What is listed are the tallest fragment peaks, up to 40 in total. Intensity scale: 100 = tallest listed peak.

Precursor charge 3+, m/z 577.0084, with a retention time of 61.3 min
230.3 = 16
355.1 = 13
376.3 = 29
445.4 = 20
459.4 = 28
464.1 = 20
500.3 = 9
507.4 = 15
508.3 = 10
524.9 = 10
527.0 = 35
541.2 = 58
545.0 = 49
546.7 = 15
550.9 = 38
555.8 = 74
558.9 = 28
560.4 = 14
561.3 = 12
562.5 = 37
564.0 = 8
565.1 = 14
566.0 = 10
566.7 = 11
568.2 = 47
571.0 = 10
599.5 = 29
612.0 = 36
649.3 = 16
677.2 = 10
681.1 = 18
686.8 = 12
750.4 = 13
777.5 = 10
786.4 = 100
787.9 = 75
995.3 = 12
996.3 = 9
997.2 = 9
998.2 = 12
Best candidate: (+229.16)-K(+229.16)IGC(+57.02)YAAMK(+229.16)
P(correct): 90%
Molecular formula: C69[13C]12H136N15[15N]3O18S2
Theoretical neutral mass: 1728.0035 Da
Precursor mass error: -0.1 ppm
Intensity explained: 20%
Backbone bonds with an ion: 4 of 8
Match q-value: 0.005
Taxon: Homo sapiens
Order not fixed by the main ion series: K1-C4
Matched peaks:
376.3	y1
507.4	y2
649.3	y4
459.4	b4++
541.2	b5++
612.0	b7++
560.4	y3-H2O

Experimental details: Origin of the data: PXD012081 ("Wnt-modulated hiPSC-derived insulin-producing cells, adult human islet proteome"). Sample: Homo sapiens. Conditions of this sample: run type: fraction series; material: hiPSC-derived pancreatic endocrine cells and adult pancreatic islets (mixed in TMT pool); extract: basic pH reversed-phase peptide fraction. The digest was prepared with trypsin. Note that the data were acquired on Orbitrap Fusion with CID fragmentation. Low-resolution MS/MS; allow 0.5 m/z on fragment masses.